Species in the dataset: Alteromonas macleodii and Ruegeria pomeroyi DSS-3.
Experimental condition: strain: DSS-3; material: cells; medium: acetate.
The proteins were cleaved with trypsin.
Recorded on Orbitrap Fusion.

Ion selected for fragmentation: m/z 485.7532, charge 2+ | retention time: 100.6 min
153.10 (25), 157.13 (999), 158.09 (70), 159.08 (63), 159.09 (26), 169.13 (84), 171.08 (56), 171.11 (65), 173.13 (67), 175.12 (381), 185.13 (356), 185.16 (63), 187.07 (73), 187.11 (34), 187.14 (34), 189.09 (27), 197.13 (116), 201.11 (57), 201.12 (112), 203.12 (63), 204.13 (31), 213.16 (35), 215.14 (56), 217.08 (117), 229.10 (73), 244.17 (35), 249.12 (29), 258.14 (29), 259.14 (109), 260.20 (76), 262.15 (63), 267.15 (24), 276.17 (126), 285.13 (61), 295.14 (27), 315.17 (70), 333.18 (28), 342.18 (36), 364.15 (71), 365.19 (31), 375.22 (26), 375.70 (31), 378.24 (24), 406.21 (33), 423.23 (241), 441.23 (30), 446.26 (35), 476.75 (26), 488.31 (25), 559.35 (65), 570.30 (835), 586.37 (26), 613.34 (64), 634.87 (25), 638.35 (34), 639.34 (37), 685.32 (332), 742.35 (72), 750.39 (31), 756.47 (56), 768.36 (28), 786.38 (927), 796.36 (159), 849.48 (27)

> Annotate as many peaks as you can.
| m/z | ion |
|---|---|
| 175.12 | y1 +R |
| 276.17 | y2 +T |
| 423.23 | y3 +F |
| 570.30 | y4 +F |
| 685.32 | y5 +D |
| 786.38 | y6 +T |
| 185.13 | b2 +AL |
| 158.09 | y1-17 |
| 259.14 | y2-17 |
| 406.21 | y3-17 |
| 768.36 | y6-18 |
| 441.23 | y7-18^2+ |
| 157.13 | a2 |
| 476.75 | precursor-18^2+ |
| 187.14 | internal LT-28 |
| 189.09 | internal TD-28 |
| 197.13 | internal LT-18 |
| 215.14 | internal LT |
| 217.08 | internal TD |
| 249.12 | internal FT |
| 267.15 | internal FF-28 |
| 295.14 | internal FF |
| 364.15 | internal TDF |

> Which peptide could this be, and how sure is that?
ALTDFFTR, 99%